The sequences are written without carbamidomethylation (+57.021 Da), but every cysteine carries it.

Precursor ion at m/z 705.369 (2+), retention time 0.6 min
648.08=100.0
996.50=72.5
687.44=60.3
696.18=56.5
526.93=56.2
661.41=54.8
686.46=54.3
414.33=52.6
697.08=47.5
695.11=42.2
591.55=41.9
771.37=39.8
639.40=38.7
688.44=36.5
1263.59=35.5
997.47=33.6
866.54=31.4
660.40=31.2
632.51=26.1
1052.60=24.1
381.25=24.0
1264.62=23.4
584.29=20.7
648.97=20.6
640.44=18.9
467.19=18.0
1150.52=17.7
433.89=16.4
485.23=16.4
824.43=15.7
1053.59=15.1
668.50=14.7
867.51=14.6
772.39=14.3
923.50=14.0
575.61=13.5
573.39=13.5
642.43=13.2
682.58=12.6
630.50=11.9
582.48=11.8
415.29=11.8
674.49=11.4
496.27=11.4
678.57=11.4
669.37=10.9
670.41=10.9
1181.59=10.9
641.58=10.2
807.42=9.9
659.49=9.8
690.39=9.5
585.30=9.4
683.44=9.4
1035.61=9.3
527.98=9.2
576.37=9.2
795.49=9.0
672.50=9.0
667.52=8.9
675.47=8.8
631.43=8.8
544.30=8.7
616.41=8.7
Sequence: DIEGEARPQPGIK (toss-up, 50%); DIEGEARPQPGLK (toss-up, 50%)
The sequence fits with Ile and with Leu.
Peak identities for the first candidate:
- 414.33: y4
- 639.40: y6
- 795.49: y7
- 866.54: y8
- 433.89: y8(2+)
- 1052.60: y10
- 526.93: y10(2+)
- 1181.59: y11
- 591.55: y11(2+)
- 648.08: y12(2+)
- 544.30: b5
- 771.37: b7
- 996.50: b9
- 1150.52: b11
- 1263.59: b12
- 632.51: b12(2+)
- 1035.61: y10-17
- 696.18: parent-18(2+)
- 640.44: y6+i
- 772.39: b7+i
- 867.51: y8+i
- 997.47: b9+i
- 1053.59: y10+i
- 1264.62: b12+i

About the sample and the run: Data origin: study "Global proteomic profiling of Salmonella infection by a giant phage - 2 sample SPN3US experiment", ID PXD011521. The proteins had been digested by trypsin. MS used: LTQ Orbitrap Velos. Fragment masses are of low resolution, good to about 0.5 m/z.